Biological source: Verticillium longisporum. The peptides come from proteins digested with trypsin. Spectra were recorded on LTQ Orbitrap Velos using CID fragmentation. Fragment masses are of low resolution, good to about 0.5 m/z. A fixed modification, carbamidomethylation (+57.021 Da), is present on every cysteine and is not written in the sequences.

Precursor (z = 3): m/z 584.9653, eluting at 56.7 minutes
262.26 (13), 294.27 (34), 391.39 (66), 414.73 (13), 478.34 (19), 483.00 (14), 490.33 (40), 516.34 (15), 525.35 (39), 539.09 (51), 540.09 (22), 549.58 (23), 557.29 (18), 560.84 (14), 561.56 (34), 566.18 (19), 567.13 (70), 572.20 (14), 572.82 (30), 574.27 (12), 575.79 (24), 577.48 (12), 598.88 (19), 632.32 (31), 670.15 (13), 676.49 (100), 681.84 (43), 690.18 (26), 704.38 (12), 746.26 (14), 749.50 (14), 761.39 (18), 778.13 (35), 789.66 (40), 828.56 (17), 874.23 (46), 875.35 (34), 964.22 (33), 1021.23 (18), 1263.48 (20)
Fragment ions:
262.26 → y2 +SR
391.39 → y3 +E
490.33 → y4 +V
561.56 → y5 +A
676.49 → y6 +D
789.66 → y7 +I
525.35 → y9++ +M(+15.99)L
598.88 → y10++ +F
670.15 → y12++ +AA
778.13 → y14++ +DT
557.29 → b6
704.38 → b7 +F
483.00 → b9++ +M(+15.99)L
632.32 → b12++ +IDA
681.84 → b13++ +V
Call: VVDTAAFM(+15.99)LIDAVESR (prob. 99%)
PTMs: oxidation on M8
Calculated mass: 1751.8764 Da
Error: -1.3 ppm
Bond coverage: 10 of 15